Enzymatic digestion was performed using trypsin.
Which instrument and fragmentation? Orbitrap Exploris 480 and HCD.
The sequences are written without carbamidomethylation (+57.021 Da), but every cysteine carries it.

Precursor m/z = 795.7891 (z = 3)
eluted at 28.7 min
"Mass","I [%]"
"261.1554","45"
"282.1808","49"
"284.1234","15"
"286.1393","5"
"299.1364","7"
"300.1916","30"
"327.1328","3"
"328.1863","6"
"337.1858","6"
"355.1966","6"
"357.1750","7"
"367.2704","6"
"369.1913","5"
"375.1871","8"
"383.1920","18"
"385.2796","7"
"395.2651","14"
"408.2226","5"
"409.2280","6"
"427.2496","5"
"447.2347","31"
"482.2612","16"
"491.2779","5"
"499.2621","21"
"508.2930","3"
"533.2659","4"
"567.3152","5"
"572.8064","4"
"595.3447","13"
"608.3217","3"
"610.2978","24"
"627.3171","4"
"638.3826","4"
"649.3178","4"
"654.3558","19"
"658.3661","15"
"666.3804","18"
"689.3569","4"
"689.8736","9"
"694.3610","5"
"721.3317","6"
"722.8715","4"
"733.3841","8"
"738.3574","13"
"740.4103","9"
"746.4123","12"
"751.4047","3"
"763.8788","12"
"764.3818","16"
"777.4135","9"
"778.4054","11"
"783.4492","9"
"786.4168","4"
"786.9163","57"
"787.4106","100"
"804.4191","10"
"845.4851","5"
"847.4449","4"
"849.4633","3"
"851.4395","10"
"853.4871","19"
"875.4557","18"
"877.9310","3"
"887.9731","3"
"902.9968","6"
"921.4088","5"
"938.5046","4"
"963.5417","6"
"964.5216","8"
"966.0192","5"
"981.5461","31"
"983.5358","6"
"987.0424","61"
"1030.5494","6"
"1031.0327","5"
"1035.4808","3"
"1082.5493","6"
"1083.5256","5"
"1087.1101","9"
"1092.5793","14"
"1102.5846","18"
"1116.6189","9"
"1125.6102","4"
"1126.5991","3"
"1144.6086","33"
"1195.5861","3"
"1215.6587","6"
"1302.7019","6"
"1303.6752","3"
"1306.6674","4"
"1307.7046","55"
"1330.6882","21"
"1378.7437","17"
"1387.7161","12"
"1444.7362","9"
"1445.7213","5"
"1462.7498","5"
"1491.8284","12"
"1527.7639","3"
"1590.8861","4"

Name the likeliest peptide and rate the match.
LVSIPADVVLAPQVEAPRQPTGK - 99%

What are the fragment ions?
* 282.1808 = b3-H2O
* 284.1234 = internal PAD
* 286.1393 = internal ADV
* 300.1916 = b3
* 357.1750 = internal QVE
* 383.1920 = internal PADV
* 395.2651 = b4-H2O
* 482.2612 = internal PADVV
* 595.3447 = internal PADVVL
* 654.3558 = y12^2
* 689.8736 = y13^2
* 746.4123 = y14^2
* 783.4492 = y7
* 845.4851 = y16^2
* 902.9968 = y17^2
* 987.0424 = y19^2
* 1087.1101 = y21^2
* 1307.7046 = y12
* 1378.7437 = y13
* 1491.8284 = y14
* 1590.8861 = y15